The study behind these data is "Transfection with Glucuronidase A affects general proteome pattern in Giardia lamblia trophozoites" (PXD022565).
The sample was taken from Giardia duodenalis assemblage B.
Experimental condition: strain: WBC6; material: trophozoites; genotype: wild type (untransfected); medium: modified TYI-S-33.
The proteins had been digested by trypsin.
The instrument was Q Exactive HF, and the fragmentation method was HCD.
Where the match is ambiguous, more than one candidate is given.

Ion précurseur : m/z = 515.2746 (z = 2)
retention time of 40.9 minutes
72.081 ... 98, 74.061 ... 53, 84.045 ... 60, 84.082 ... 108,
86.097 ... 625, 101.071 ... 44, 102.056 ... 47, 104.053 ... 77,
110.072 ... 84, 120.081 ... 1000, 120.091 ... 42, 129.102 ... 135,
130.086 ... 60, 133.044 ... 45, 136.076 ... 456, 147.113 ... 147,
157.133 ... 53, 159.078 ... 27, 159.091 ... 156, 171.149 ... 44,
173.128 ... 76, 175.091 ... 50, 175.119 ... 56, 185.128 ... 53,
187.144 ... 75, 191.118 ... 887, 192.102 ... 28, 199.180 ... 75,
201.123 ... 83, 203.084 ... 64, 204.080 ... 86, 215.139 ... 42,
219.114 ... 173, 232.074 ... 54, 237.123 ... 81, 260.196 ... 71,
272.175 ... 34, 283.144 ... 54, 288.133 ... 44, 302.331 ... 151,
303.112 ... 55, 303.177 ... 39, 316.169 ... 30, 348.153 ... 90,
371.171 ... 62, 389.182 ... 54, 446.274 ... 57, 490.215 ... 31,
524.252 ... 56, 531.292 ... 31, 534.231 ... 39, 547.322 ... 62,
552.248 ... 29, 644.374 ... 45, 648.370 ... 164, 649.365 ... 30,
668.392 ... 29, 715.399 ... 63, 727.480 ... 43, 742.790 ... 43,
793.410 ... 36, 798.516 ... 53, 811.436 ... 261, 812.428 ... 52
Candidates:
- AFYTTWIK, probability 99%
Mass error: +1.5 ppm
Intensity explained: 65%
Bonds covered: 6 of 7
From protein: Alpha-3 giardin (QR46_1628, A0A132NW94)
Position in protein: 167-174
Measured neutral mass: 1028.535 Da
Order not shown by the fragments: A1-F2
Ions assigned: 74.061: Imm-T, 84.082: Imm-K-17, 86.097: Imm-L/I, 120.081: Imm-F, 129.102: y1-18, 130.086: y1-17, 136.076: Imm-Y, 147.113: y1, 159.091: Imm-W, 191.118: a2, 219.114: b2, 260.196: y2, 288.133: TW internal, 371.171: TTW-18 internal, 389.182: TTW internal, 446.274: y3, 547.322: y4, 648.370: y5, 811.436: y6